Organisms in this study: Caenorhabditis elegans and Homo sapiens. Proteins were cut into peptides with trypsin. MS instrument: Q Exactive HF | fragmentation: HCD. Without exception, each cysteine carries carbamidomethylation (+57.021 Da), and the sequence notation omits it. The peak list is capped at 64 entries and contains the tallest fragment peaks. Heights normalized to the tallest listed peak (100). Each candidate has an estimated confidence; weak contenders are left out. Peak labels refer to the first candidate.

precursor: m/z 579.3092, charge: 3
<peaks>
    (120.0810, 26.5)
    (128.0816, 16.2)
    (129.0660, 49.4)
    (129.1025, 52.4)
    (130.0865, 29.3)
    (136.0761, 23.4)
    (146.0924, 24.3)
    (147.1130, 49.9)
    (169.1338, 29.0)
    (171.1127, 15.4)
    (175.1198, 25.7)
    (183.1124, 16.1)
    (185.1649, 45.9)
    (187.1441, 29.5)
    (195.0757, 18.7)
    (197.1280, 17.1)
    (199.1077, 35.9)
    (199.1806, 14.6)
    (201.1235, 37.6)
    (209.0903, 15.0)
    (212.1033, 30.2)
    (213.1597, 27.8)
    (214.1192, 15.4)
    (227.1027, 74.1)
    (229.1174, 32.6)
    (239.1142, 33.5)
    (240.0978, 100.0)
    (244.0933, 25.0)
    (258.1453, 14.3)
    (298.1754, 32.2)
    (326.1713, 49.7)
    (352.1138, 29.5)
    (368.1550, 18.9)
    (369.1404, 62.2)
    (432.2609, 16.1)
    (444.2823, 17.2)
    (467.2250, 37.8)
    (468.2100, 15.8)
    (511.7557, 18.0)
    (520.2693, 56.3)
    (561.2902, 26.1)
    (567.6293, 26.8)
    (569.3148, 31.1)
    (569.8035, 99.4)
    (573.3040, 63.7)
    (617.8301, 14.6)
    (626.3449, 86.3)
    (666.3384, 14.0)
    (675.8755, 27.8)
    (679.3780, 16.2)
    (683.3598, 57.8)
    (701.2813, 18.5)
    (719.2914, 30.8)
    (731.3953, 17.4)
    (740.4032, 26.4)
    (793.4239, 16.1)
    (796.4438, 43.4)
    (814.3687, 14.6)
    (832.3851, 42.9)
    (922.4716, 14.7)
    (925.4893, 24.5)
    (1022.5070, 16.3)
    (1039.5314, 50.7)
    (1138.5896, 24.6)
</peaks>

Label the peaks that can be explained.
y1 = 147.1130, y3 = 432.2609, y4 = 569.3148, y5 = 683.3598, y6 = 796.4438, y7 = 925.4893, y8 = 1039.5314, y8^2 = 520.2693, y9 = 1138.5896, y9^2 = 569.8035, y10^2 = 626.3449, y11^2 = 675.8755, y12^2 = 740.4032, y1-18 = 129.1025, y1-17 = 130.0865, y2-18 = 258.1453, y5-17 = 666.3384, y8-17 = 1022.5070, y8-17^2 = 511.7557, y9-17^2 = 561.2902, y10-17^2 = 617.8301, y12-18^2 = 731.3953, b2-18 = 239.1142, b2-17 = 240.0978, b3-18 = 368.1550, b3-17 = 369.1404, b4-18 = 467.2250, b4-17 = 468.2100, b6-18 = 679.3780, b7-18 = 793.4239, b8-18 = 922.4716, precursor-18^3 = 573.3040, int VI-28 = 185.1649, int EV-28 = 201.1235, int VI = 213.1597, int VN = 214.1192, int EV = 229.1174, int NE = 244.0933

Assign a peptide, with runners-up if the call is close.
* QQEVIVNELNHREK: 99%

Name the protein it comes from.
Ribosome-binding protein 1 (tcc-1, Q9GRZ9, Caenorhabditis elegans), residues 429 to 442.

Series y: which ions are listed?
y1, y3, y4, y5, y6, y7, y8, y9, y10, y11 and y12.